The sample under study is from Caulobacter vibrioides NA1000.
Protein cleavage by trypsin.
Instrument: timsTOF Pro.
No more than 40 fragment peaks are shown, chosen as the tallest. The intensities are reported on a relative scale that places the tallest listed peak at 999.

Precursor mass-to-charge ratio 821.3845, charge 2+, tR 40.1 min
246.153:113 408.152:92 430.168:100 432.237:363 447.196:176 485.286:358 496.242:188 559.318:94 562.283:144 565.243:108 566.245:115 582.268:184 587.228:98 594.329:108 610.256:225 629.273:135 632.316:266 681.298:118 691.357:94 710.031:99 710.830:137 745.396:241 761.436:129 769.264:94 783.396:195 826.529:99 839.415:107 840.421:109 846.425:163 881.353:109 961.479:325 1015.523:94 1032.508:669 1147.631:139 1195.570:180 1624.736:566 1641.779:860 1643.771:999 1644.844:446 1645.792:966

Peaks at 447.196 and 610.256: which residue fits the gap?
Observed difference: 163.060. Matching residue: tyrosine (Y). Residue mass: 163.063.

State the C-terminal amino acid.
R, that is, arginine.

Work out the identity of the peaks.
246.153: y2 | 430.168: b4-NH3 | 432.237: y3 | 447.196: b4 | 582.268: a5 | 610.256: b5 | 632.316: y5 | 681.298: b6 | 710.830: y12-NH3²⁺ | 745.396: y6 | 961.479: y8 | 1032.508: y9 | 1195.570: y10

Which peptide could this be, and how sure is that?
FGQNYADTLAEWAR - secure, 99%

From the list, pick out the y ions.
y2, y3, y5, y6, y8, y9 and y10.